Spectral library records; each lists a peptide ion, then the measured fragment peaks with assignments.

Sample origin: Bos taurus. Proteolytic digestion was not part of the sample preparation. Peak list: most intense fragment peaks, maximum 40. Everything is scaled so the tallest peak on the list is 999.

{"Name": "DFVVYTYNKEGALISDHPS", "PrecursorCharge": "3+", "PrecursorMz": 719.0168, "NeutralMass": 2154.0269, "moz": [110.071, 120.080, 129.102, 130.065, 136.075, 159.091, 203.102, 235.107, 245.076, 263.102, 362.170, 542.219, 655.302, 896.445, 1025.486, 1153.580, 1267.616, 1384.721, 1430.682, 1500.789, 1531.734, 1613.875, 1670.895, 1676.782, 1694.797, 1785.063, 1793.868, 1798.986, 1884.127, 1892.935, 1912.071, 1955.169, 2042.207, 2139.113, 2143.253, 2153.074, 2156.141, 2243.296, 2341.311, 2358.327], "ab": [40, 42, 74, 28, 64, 35, 46, 116, 32, 145, 103, 54, 44, 30, 51, 30, 45, 27, 37, 42, 98, 34, 407, 35, 245, 48, 217, 208, 54, 62, 125, 28, 152, 52, 138, 27, 999, 48, 87, 52], "assignment": ["imm(H)", "imm(F)", "", "", "imm(Y)", "", "y2", "a2", "", "b2", "b3", "y5", "y6", "y9", "y10", "y11", "y12", "", "y13", "", "y14", "", "", "y15-H2O", "y15", "", "y16", "", "", "y17", "", "", "", "", "", "", "", "", "", ""]}
Posterior probability: 99%

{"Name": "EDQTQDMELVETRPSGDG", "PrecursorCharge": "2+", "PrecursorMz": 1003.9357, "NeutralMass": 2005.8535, "moz": [138.055, 204.086, 244.092, 355.124, 373.134, 432.171, 438.160, 456.170, 474.181, 584.230, 588.271, 602.241, 681.247, 689.320, 699.257, 717.262, 800.356, 818.362, 830.291, 848.308, 872.895, 917.429, 959.336, 977.345, 1030.513, 1072.420, 1090.434, 1159.554, 1171.488, 1189.505, 1290.595, 1387.609, 1405.622, 1516.657, 1533.679, 1557.677, 1575.693, 1634.723, 1987.836, 2006.854], "ab": [68, 60, 45, 95, 104, 166, 87, 150, 91, 64, 187, 48, 45, 298, 132, 92, 46, 999, 79, 63, 57, 584, 151, 132, 569, 53, 130, 513, 47, 109, 355, 49, 708, 63, 352, 64, 205, 310, 62, 59], "assignment": ["", "", "internal DQ", "b3-H2O", "b3", "y5", "", "b4-H2O", "b4", "b5-H2O", "y6", "b5", "", "y7", "b6-H2O", "b6", "y8-H2O", "y8", "b7-H2O", "b7", "y16-H2O(2+)", "y9", "b8-H2O", "b8", "y10", "b9-H2O", "b9", "y11", "b10-H2O", "b10", "y12", "y13-H2O", "y13", "y14-NH3", "y14", "b13-H2O", "b13", "y15", "", "precursor"]}
Posterior probability: 99%

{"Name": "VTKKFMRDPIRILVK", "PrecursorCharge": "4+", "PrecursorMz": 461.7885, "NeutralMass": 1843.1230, "moz": [120.080, 128.107, 129.102, 130.086, 147.112, 173.128, 201.122, 230.149, 359.027, 429.087, 566.677, 593.412, 678.336, 692.478, 749.459, 753.422, 806.428, 838.513, 838.585, 907.480, 1006.546, 1241.720, 1369.802, 1387.818, 1398.835, 1469.913, 1498.889, 1515.913, 1570.949, 1598.948, 1616.957, 1626.975, 1644.008, 1670.024, 1699.026, 1728.043, 1745.053, 1755.035, 1844.119, 2231.325], "ab": [39, 47, 481, 79, 85, 82, 37, 42, 70, 68, 35, 34, 60, 59, 52, 61, 58, 42, 454, 100, 147, 42, 90, 348, 53, 34, 229, 767, 156, 360, 35, 77, 481, 43, 122, 141, 999, 55, 747, 102], "assignment": ["imm(F)", "", "y1-H2O", "y1-NH3", "y1", "a2", "b2", "internal TK", "", "", "b14(3+)", "internal PIRIL", "", "internal PIRILV", "y12-H2O(2+)", "", "", "", "y7", "", "b8", "", "y11-H2O", "y11", "", "", "y12-NH3", "y12", "a13", "b13", "", "y13-NH3", "y13", "", "", "", "y14", "", "precursor", ""]}
Posterior probability: 99%